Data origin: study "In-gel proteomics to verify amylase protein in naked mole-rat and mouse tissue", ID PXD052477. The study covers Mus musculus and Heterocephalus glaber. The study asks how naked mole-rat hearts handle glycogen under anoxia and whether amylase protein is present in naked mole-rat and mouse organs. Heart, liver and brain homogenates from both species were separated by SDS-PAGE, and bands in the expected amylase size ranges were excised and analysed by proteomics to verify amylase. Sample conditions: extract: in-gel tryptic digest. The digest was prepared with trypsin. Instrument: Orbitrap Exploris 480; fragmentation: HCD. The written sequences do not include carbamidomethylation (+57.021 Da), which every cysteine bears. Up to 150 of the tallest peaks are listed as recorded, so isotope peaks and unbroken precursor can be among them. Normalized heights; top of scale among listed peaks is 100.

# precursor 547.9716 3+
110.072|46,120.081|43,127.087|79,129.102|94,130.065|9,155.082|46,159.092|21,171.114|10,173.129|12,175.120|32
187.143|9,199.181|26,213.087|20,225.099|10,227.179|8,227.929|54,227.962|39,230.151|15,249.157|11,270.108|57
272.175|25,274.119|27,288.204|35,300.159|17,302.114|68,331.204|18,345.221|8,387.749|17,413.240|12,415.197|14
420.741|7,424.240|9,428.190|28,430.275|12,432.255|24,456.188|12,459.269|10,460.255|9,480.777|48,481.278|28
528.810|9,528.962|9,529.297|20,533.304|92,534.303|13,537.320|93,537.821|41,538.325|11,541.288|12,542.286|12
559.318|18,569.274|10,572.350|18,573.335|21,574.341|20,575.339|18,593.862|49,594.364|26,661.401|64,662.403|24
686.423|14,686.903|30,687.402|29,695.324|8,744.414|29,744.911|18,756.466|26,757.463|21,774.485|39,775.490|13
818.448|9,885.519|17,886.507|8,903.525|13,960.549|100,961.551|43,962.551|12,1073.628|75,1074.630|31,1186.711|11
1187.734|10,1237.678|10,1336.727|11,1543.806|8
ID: GPDWILGEIKTSGLR
Estimated confidence: high, 99%
Alternative assignments: none in contention
Calculated monoisotopic mass: 1640.8886 Da | Bond coverage: 14 of 14 | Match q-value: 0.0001 | Observed mass: 1640.893 Da | Order taken from the database: none
Peak labels: a2 = 127.087, b2 = 155.082, immonium W = 159.092, internal LG = 171.114, y1 = 175.120, internal PD = 213.087, internal KT = 230.151, b3 = 270.108, internal DW-28 = 274.119, y2 = 288.204, internal DW = 302.114, y6^2+ = 331.204, y3 = 345.221, y7^2+ = 387.749, internal ILGE = 413.240, internal DWI = 415.197, a4 = 428.190, y4 = 432.255, b4 = 456.188, y9^2+ = 480.777, y9^2+ M+1 = 481.278, y10-17^2+ = 528.810, y14^3+ = 528.962, y5 = 533.304, y5 M+1 = 534.303, y10^2+ = 537.320, y10^2+ M+1 = 537.821, y10^2+ M+2 = 538.325, b5 = 569.274, y11^2+ = 593.862, y11^2+ M+1 = 594.364, y6 = 661.401, y6 M+1 = 662.403, y12^2+ = 686.903, y12^2+ M+1 = 687.402, y13^2+ = 744.414, y13^2+ M+1 = 744.911, y7-18 = 756.466, y7-18 M+1 = 757.463, y7 = 774.485, y7 M+1 = 775.490, y8-18 = 885.519, y8-17 = 886.507, y8 = 903.525, y9 = 960.549, y9 M+1 = 961.551, y9 M+2 = 962.551, y10 = 1073.628, y10 M+1 = 1074.630, y11 = 1186.711